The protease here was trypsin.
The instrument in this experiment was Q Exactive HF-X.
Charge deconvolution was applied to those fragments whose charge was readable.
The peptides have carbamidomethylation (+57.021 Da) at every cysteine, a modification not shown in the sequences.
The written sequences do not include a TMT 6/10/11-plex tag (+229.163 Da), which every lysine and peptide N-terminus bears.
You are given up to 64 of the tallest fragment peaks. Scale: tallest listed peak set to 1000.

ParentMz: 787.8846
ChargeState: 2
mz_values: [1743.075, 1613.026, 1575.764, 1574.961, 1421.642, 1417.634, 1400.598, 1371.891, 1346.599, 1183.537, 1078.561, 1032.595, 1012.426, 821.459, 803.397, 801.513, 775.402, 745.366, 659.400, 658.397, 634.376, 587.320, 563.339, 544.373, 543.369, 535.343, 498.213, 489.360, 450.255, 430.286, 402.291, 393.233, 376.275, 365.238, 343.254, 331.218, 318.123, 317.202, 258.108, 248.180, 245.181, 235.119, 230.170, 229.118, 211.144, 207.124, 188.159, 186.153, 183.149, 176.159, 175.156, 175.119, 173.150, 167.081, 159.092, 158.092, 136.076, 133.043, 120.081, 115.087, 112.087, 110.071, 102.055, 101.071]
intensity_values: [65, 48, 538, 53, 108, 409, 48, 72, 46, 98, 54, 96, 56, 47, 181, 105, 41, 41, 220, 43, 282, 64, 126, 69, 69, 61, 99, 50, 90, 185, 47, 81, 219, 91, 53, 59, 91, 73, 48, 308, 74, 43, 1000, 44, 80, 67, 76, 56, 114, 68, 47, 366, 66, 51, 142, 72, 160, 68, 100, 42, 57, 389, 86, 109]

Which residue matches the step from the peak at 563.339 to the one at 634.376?
Between the peaks lies a gap of 71.037, matching alanine (A), for which the residue mass is 71.037.

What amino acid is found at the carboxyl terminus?
R, arginine.

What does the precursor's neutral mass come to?
The expression (m/z − 1.00728) × 2 evaluates to 1573.755 Da.

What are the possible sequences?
{"YGLAWQEYCR": "99%"}

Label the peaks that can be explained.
{"immonium Q": 101.071, "immonium E": 102.055, "immonium R-NH3": 112.087, "immonium C(cam)": 133.043, "immonium Y": 136.076, "y(1)-NH3": 158.092, "immonium W": 159.092, "y(1)": 175.119, "intact tag": 230.170, "y(2)-NH3": 318.123, "a(1)": 365.238, "b(1)": 393.233, "b(2)": 450.255, "y(3)": 498.213, "a(3)": 535.343, "b(3)": 563.339, "b(4)": 634.376, "y(7)": 1012.426}

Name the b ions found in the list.
b1, b2, b3 and b4.

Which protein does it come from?
Delta(14)-sterol reductase TM7SF2 (TM7SF2, O76062), residues 398 to 407.

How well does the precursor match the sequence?
Computed m/z 787.8848, giving -0.2 ppm error.